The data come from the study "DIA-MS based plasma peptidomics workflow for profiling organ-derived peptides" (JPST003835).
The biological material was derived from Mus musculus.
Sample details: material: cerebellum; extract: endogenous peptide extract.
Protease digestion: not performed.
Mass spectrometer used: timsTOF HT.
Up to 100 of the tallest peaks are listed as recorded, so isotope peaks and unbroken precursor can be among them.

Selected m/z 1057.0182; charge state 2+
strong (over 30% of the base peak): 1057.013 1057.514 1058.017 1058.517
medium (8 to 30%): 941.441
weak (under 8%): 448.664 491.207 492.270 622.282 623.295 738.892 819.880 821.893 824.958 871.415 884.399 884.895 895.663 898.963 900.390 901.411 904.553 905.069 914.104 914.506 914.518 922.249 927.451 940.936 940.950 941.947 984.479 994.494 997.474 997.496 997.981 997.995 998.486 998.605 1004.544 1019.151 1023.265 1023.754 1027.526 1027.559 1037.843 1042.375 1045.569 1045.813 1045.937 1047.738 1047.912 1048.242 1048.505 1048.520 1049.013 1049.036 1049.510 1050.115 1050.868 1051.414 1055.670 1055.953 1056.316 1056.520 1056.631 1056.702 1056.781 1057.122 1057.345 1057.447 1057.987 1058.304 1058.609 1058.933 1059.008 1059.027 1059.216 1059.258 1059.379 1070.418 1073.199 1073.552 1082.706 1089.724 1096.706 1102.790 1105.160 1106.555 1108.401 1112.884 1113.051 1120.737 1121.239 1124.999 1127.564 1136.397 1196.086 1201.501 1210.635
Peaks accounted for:
622.282,b5
884.399,b14^2
884.895,b14^2 13C
900.390,b7
940.936,b15^2
997.496,b16^2
997.995,b16^2 13C
1027.559,y9
1048.505,precursor-NH3^2
1049.013,precursor-NH3^2 13C
1049.510,precursor-NH3^2 13C2
1057.013,precursor^2
Potential peptides:
  SKNYEFMWNPHLGYILT, probability 0.90
Calculated monoisotopic mass: 2112.0139 Da; Explained intensity: 23%; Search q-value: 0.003; Protein match: Creatine kinase B-type (Ckb, Q04447); Protein positions: 266-282; Taxon: Mus musculus; Order not fixed by the main ion series: S1-E5, F6-M7, N9-Y14